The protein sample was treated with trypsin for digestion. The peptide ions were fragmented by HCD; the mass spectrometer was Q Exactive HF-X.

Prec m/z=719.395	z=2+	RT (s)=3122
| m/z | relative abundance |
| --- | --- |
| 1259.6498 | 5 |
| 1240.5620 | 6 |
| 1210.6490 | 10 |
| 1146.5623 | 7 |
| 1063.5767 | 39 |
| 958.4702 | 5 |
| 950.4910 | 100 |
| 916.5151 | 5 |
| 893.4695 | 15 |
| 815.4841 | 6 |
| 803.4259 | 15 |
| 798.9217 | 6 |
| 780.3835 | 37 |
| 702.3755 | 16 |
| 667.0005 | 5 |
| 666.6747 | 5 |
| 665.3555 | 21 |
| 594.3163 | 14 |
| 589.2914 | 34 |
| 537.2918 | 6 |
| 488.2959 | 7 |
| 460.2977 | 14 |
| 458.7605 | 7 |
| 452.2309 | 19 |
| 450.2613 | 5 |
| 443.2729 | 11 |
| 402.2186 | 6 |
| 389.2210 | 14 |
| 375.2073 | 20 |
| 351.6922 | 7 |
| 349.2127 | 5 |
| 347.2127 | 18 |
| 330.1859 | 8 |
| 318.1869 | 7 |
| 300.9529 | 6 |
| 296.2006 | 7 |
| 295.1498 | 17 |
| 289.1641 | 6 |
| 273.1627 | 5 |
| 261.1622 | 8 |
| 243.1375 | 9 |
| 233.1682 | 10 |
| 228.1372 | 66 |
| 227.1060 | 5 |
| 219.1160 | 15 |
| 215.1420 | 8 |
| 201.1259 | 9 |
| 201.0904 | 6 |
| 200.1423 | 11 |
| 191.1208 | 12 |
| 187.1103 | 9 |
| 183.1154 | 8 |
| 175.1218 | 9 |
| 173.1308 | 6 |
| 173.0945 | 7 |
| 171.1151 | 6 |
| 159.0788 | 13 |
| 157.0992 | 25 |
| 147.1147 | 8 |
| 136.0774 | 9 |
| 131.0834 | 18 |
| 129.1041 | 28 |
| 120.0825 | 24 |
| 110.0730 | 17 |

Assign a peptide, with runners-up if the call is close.
GVAFLGIDAGSTTTK (99%)

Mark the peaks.
120.0825 (Imm-F), 129.1041 (a2), 147.1147 (y1), 157.0992 (b2), 171.1151 (internal-VA), 191.1208 (internal-AF-CO), 200.1423 (a3), 219.1160 (internal-AF), 228.1372 (b3), 233.1682 (internal-FL-CO), 261.1622 (internal-FL), 318.1869 (internal-VAF), 347.2127 (a4), 349.2127 (y3), 375.2073 (b4), 389.2210 (internal-AFLG), 450.2613 (y4), 460.2977 (a5), 488.2959 (b5), 537.2918 (y5), 594.3163 (y6), 665.3555 (y7), 780.3835 (y8), 893.4695 (y9), 950.4910 (y10), 1063.5767 (y11), 1210.6490 (y12)
Likely co-fragmented peptide: SATDNAHSIIDDLTIHYNR (3+, m/z 719.36): 159.0788 (b2), 175.1218 (y1), 289.1641 (y2), 452.2309 (y3), 589.2914 (y4), 702.3755 (y5), 803.4259 (y6), 916.5151 (y7), 1146.5623 (y9), 1240.5620 (b12), 1259.6498 (y10)